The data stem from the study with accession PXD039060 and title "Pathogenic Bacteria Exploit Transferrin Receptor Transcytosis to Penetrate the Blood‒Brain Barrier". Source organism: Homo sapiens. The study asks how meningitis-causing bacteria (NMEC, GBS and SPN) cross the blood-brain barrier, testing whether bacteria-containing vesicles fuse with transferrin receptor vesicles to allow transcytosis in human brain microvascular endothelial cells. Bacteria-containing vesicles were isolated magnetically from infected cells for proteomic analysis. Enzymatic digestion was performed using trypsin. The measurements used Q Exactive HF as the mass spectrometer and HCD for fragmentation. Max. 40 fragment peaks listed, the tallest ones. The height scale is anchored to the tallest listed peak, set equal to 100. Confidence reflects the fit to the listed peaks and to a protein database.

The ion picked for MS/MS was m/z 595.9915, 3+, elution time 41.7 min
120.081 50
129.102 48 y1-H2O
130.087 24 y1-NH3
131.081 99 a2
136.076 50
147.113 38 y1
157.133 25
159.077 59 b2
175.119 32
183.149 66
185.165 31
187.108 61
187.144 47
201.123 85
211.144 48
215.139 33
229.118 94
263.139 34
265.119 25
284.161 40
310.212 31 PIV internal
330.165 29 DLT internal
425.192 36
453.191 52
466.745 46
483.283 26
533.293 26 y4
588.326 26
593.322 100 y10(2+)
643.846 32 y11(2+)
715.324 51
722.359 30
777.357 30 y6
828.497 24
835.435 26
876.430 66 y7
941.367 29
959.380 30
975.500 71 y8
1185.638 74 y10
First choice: SAIDLTPIVVEDKEEK [0.99]
Modified residues: none
Formula: C78H132N18O29
Theoretical neutral mass: 1784.9408 Da
Error: +6.7 ppm
Cleavages seen: 8 of 15
Observed mass: 1784.953 Da
Residues the ladder does not order: S1-A2, I3-L5, P7-I8, E11-D12, K13-E15